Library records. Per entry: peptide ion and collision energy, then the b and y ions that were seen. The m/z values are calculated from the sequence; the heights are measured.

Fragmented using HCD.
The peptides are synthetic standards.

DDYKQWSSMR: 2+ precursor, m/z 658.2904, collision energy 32
* 175.119  2361 = y1
* 231.061  820 = b2
* 306.159  346 = y2
* 393.191  859 = y3
* 394.124  377 = b3
* 461.732  1993 = y7 2+
* 480.223  2903 = y4
* 522.219  269 = b4
* 543.263  2837 = y8 2+
* 600.777  731 = y9 2+
* 650.278  1890 = b5
* 666.303  7285 = y5
* 794.361  10000 = y6
* 922.456  2095 = y7
* 1085.520  271 = y8

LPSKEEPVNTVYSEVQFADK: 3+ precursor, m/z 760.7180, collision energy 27
* 147.113  968 = y1
* 211.144  271 = b2
* 262.140  1000 = y2
* 333.177  845 = y3
* 462.227  231 = y8 2+
* 480.245  1317 = y4
* 543.759  1125 = y9 2+
* 548.288  1036 = b10 2+
* 608.304  1772 = y5
* 707.372  2194 = y6
* 836.415  1682 = y7
* 923.447  5015 = y8
* 994.520  316 = b9
* 1035.505  7314 = y18 2+
* 1086.510  10000 = y9
* 1095.568  413 = b10
* 1185.579  862 = y10
* 1194.636  590 = b11
* 1286.626  423 = y11

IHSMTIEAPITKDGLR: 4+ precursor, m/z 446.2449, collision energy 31
* 175.119  1133 = y1
* 251.150  2886 = b2
* 300.515  1558 = y8 3+
* 338.182  1666 = b3
* 345.224  2002 = y3
* 401.743  969 = y7 2+
* 450.269  10000 = y8 2+
* 460.251  1355 = y4
* 469.223  1008 = b4
* 485.788  2898 = y9 2+
* 550.309  1924 = y10 2+
* 570.270  2922 = b5
* 588.346  1669 = y5
* 606.851  212 = y11 2+
* 683.354  609 = b6
* 689.394  7251 = y6
* 802.478  1935 = y7
* 812.397  558 = b7
* 899.531  2148 = y8
* 970.568  217 = y9

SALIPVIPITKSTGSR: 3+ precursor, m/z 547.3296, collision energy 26
* 159.076  412 = b2
* 272.160  3550 = b3
* 368.701  14 = y7 2+
* 385.245  681 = b4
* 420.220  14 = y4
* 473.769  1176 = y9 2+
* 507.252  80 = y5
* 530.311  839 = y10 2+
* 579.846  148 = y11 2+
* 628.372  10000 = y12 2+
* 635.347  55 = y6
* 684.914  721 = y13 2+
* 736.395  124 = y7
* 741.456  192 = y14 2+
* 849.479  72 = y8
* 946.532  2255 = y9
* 1059.616  156 = y10
* 1158.684  17 = y11

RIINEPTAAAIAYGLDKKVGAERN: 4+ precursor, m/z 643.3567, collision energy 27
* 133.061  1172 = y1
* 270.192  149 = b2
* 289.162  211 = y2
* 313.685  510 = b5 2+
* 323.169  230 = y6 2+
* 362.211  319 = b6 2+
* 383.277  538 = b3
* 387.217  147 = y7 2+
* 412.735  1454 = b7 2+
* 418.204  115 = y3
* 448.253  1637 = b8 2+
* 450.577  500 = y12 3+
* 451.264  1367 = y8 2+
* 474.256  547 = y13 3+
* 483.772  4204 = b9 2+
* 497.319  892 = b4
* 508.778  271 = y9 2+
* 511.951  1292 = y14 3+
* 519.291  3389 = b10 2+
* 535.630  1338 = y15 3+
* 546.263  1260 = y5
* 559.309  1141 = y16 3+
* 565.320  365 = y10 2+
* 575.833  1068 = b11 2+
* 582.988  813 = y17 3+
* 593.831  3975 = y11 2+
* 600.000  402 = b17 3+
* 611.351  958 = b12 2+
* 626.362  4531 = b5
* 645.331  1076 = y6
* 649.022  2311 = y19 3+
* 675.362  6694 = y12 2+
* 675.721  267 = b19 3+
* 692.883  198 = b13 2+
* 710.881  10000 = y13 2+
* 767.423  6172 = y14 2+
* 773.426  432 = y7
* 802.941  5352 = y15 2+
* 824.462  1312 = b7
* 838.460  4419 = y16 2+
* 873.979  2227 = y17 2+
* 895.500  1364 = b8
* 899.497  1727 = b17 2+
* 901.521  325 = y8
* 924.502  902 = y18 2+
* 963.544  184 = b18 2+
* 966.537  959 = b9
* 973.029  864 = y19 2+
* 1016.548  168 = y9
* 1037.574  2367 = b10
* 1150.658  214 = b11
* 1221.695  197 = b12

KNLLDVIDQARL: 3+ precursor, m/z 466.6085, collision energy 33
* 132.102  352 = y1
* 243.145  492 = b2
* 244.153  152 = y4 2+
* 288.203  576 = y2
* 292.674  123 = b5 2+
* 301.666  292 = y5 2+
* 342.208  667 = b6 2+
* 356.229  786 = b3
* 358.208  246 = y6 2+
* 359.240  2382 = y3
* 398.750  18 = b7 2+
* 469.313  768 = b4
* 487.299  4380 = y4
* 584.340  3794 = b5
* 602.326  10000 = y5
* 633.862  33 = b11 2+
* 683.409  4126 = b6
* 715.410  1348 = y6
* 796.493  148 = b7
* 814.478  72 = y7
* 911.520  62 = b8
* 929.505  42 = y8

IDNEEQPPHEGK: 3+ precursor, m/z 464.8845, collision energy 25
* 147.113  701 = y1
* 204.134  826 = y2
* 229.118  3789 = b2
* 332.674  2908 = y6 2+
* 333.177  1630 = y3
* 343.161  670 = b3
* 396.704  345 = y7 2+
* 461.225  757 = y8 2+
* 470.236  388 = y4
* 525.746  1255 = y9 2+
* 567.289  1395 = y5
* 582.768  6987 = y10 2+
* 601.246  623 = b5
* 640.281  10000 = y11 2+
* 664.341  9575 = y6
* 792.400  731 = y7
* 921.442  1232 = y8
* 1050.485  483 = y9

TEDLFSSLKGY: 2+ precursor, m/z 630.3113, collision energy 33
* 182.081  3992 = y1
* 231.098  5923 = b2
* 239.103  1075 = y2
* 346.124  10000 = b3
* 367.198  4553 = y3
* 459.209  820 = b4
* 480.282  1013 = y4
* 567.314  1270 = y5
* 654.346  3992 = y6
* 801.414  5215 = y7
* 914.498  1027 = y8
* 1029.525  3975 = y9

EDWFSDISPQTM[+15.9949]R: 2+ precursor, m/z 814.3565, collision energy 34
* 175.119  2156 = y1
* 245.077  3755 = b2
* 322.154  675 = y2
* 423.202  1054 = y3
* 431.156  6982 = b3
* 551.261  502 = y4
* 578.225  1092 = b4
* 648.313  8105 = y5
* 665.257  539 = b5
* 735.345  10000 = y6
* 780.284  520 = b6
* 848.429  4280 = y7
* 893.368  223 = b7
* 963.456  3193 = y8
* 980.400  210 = b8
* 1050.488  8140 = y9
* 1197.557  3403 = y10